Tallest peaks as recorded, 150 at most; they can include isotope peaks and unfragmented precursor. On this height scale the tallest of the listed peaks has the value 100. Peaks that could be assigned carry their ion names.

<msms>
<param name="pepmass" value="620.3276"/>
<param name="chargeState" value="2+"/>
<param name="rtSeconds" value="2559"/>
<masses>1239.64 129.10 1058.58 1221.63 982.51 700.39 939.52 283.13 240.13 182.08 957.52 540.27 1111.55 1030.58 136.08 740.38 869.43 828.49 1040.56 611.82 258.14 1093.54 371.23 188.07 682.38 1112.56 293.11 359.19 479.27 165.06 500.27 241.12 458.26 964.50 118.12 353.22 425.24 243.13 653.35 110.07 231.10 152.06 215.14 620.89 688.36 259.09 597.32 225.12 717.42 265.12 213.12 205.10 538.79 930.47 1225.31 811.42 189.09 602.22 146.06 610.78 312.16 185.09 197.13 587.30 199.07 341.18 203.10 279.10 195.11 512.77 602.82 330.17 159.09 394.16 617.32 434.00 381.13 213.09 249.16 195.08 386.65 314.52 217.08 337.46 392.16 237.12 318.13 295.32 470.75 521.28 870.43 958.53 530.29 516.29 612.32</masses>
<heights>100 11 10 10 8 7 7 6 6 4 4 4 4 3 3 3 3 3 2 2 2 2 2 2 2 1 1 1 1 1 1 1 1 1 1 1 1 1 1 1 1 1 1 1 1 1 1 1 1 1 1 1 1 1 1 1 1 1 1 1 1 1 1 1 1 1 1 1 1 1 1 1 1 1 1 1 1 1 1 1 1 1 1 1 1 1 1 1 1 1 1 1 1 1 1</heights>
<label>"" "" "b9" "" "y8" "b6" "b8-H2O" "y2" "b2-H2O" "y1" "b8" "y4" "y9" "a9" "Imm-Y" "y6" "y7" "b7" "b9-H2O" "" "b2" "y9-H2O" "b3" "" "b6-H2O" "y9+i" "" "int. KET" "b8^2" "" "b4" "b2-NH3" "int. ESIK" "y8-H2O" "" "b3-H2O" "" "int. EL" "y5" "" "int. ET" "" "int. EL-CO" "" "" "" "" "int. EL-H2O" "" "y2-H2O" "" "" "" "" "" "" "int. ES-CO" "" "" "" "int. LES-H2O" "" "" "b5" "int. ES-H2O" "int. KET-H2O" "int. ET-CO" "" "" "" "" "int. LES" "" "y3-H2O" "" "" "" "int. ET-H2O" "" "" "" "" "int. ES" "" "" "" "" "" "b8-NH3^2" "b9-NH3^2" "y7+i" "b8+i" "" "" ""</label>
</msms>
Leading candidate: KELESIKETY 99%
PTMs: none
Elemental formula: C55H90N12O20
Calculated mass: 1238.6394 Da
Precursor error: +1.0 ppm
Matched intensity: 41%
Cleavages seen: 9 of 9
Observed mass: 1238.641 Da
Residues the ladder does not order: none

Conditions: Organism: Homo sapiens. Sample details: material: primary tumor tissue (large intestine); clinical group: colorectal adenocarcinoma; extract: HLA class I peptides (W6/32 immunoprecipitation). The peptides under study were measured in the absence of a protease digestion step. Mass spectrometer: Orbitrap Ascend.